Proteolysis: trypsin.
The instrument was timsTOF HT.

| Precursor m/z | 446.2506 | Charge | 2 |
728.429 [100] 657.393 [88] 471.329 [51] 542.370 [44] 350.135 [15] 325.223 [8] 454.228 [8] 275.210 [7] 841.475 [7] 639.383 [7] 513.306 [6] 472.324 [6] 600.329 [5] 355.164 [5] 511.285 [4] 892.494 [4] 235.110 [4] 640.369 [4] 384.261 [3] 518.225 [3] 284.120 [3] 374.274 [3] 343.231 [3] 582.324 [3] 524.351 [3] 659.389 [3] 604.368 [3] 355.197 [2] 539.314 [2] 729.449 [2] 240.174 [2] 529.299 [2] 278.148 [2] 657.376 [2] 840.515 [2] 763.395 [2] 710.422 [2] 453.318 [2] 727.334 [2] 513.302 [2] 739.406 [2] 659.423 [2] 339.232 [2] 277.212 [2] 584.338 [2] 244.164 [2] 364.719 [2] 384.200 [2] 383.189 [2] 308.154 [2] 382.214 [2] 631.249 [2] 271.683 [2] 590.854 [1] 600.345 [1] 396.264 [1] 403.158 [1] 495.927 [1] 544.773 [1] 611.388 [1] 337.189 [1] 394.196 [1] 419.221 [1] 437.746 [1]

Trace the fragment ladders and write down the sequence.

The precursor is at m/z 446.2506, its charge is 2+, and its neutral mass is 890.487 Da.

Series: y; read from: C-terminus; start: water plus a proton (19.018):
y2 275.210: +256.192 = possibly K + K
y3 374.274: +99.064 = V
y4 471.329: +97.055 = P
y5 542.370: +71.041 = A
y6 657.393: +115.023 = D
y7 728.429: +71.036 = A
Step from the last y ion to MH+: 163.06 = Y

b series, reading in from the N-terminus, initial value a proton (1.007):
b2 235.110: +234.103 = possibly A + Y, or F + S, or H + P (order not shown)
b3 350.135: +115.025 = D
b5 518.225: +168.090 = possibly A + P (order not shown)
Last b -> MH+ - H2O (whole peptide): 355.26 = residues left unassigned

The steps fix YADAPV<gap 256.192>, where a mass stands for residues that they leave open.

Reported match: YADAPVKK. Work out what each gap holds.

- KK: calculated 256.190, observed 256.192
Whole peptide: calculated 890.486 Da, measured 890.487.

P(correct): 0.99
What each peak is: 235.110: b2, 271.683: y5 2+, 275.210: y2, 325.223: internal PVK, 350.135: b3, 355.164: internal ADAP, 364.719: y7 2+, 374.274: y3, 396.264: internal APVK, 403.158: b4-H2O, 453.318: y4-H2O, 471.329: y4, 518.225: b5, 542.370: y5, 639.383: y6-H2O, 640.369: y6-NH3, 657.393: y6, 710.422: y7-H2O, 728.429: y7